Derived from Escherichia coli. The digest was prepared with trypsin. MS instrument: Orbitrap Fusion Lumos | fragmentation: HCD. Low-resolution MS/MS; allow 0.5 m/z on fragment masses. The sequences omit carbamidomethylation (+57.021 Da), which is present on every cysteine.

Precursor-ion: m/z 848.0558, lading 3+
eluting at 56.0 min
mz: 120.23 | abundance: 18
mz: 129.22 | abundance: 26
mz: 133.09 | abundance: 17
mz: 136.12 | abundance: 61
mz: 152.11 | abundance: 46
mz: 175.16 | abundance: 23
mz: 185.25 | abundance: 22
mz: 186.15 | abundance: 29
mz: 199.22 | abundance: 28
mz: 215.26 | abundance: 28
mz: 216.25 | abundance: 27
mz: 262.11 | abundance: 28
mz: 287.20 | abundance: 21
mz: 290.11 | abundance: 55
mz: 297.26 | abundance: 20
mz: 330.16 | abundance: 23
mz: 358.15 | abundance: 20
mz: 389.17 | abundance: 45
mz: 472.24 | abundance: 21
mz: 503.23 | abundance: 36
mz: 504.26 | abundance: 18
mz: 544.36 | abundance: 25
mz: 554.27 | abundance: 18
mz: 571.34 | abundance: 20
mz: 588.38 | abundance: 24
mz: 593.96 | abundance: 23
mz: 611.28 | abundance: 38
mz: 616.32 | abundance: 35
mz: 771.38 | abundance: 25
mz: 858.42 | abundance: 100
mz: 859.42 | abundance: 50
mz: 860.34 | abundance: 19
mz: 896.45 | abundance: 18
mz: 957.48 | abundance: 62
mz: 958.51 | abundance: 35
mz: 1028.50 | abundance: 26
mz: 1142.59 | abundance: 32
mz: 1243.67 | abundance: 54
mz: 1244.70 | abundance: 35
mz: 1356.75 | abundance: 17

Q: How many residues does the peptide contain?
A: Residues: 22.

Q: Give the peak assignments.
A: 175.16 [y1] | 554.27 [y4] | 611.28 [y5] | 771.38 [y6] | 858.42 [y7] | 957.48 [y8] | 1028.50 [y9] | 1142.59 [y10] | 1243.67 [y11] | 1356.75 [y12] | 290.11 [b2] | 389.17 [b3] | 503.23 [b4] | 616.32 [b5] | 544.36 [b9++] | 593.96 [b10++] | 133.09 [a1] | 262.11 [a2] | 588.38 [a5] | 120.23 [immonium F] | 859.42 [y7 iso1] | 958.51 [y8 iso1] | 1244.70 [y11 iso1]

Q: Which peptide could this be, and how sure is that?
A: CEVNINDQNVITNAVSCGTMFR
Probability correct: 0.99
Other contenders: n/a

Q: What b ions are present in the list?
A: b2, b3, b4, b5, b9 and b10.

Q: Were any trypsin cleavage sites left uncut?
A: No missed cleavages.

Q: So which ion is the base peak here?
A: The ion y7 accounts for m/z 858.42: the last 7 residues (SCGTMFR), charge 1+.